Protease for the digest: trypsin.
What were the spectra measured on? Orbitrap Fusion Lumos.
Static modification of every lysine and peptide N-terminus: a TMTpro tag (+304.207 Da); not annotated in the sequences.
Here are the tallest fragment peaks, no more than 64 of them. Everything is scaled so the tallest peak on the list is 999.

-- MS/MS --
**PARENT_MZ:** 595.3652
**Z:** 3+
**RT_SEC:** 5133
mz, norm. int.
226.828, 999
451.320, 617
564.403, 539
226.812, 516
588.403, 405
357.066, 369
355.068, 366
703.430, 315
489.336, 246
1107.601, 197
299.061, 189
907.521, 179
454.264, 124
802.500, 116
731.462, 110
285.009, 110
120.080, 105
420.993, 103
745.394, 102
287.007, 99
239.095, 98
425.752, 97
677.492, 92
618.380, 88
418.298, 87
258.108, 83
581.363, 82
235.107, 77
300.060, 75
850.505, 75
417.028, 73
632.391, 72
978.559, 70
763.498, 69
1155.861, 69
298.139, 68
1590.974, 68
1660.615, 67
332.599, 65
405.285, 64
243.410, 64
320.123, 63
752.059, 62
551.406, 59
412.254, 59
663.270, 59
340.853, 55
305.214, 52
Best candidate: LAVN[Deamidated]FGAEILK
P(correct): 99%
Not ruled out: none close
Modified residues: deamidation on N4 | Theoretical neutral mass: 1783.0741 Da | Cleavages seen: 10 of 10 | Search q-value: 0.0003 | Measured neutral mass: 1783.074 Da
Peak identities: 451.320 is y1, 564.403 is y2, 677.492 is y3, 418.298 is b1, 489.336 is b2, 588.403 is b3, 703.430 is b4, 850.505 is b5, 907.521 is b6, 978.559 is b7, 1107.601 is b8, 258.108 is int GAE, 320.123 is int N[Deamidated]FG, 120.080 is immonium F, 305.214 is tag ion